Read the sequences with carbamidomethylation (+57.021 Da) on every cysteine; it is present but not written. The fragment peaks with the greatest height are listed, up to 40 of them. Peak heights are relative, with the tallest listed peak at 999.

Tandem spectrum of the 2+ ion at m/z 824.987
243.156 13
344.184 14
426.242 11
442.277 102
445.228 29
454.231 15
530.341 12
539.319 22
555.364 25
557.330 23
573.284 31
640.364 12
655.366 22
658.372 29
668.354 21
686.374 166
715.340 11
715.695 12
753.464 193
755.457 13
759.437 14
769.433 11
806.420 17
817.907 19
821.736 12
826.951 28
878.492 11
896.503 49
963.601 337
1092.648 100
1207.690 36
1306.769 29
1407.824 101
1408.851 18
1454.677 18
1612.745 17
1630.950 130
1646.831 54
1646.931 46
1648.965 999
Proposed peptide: IQTK[+86.0368]EPLPTLPLGR 0.90
Molecular formula: C75H129N19O22; Monoisotopic mass: 1647.9560 Da; Intensity explained: 80%; Bonds covered: 7 of 13; Residues whose order the peaks leave open: I1-Q2, P6-L7, P8-T9, P11-R14
Explained peaks: [(1648.965, "parent"), (963.601, "y9"), (753.464, "y7"), (686.374, "b5"), (442.277, "y4"), (1407.824, "y12"), (1092.648, "y10"), (896.503, "b7"), (1207.690, "b10"), (445.228, "TK[+86.0368]E internal"), (1306.769, "y11"), (555.364, "y5"), (557.330, "b4"), (539.319, "b4-H2O"), (668.354, "b5-H2O"), (759.437, "y13-H2O++"), (344.184, "K[+86.0368]E internal"), (878.492, "b7-H2O")]

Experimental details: Taxon: Mus musculus. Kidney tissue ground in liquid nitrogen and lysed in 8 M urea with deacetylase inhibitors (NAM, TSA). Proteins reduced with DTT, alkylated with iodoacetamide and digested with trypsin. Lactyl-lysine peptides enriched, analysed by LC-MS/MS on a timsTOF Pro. enzyme=trypsin. Tandem mass spectra were obtained on timsTOF Pro. Note that fragments of known charge are reported as if singly charged.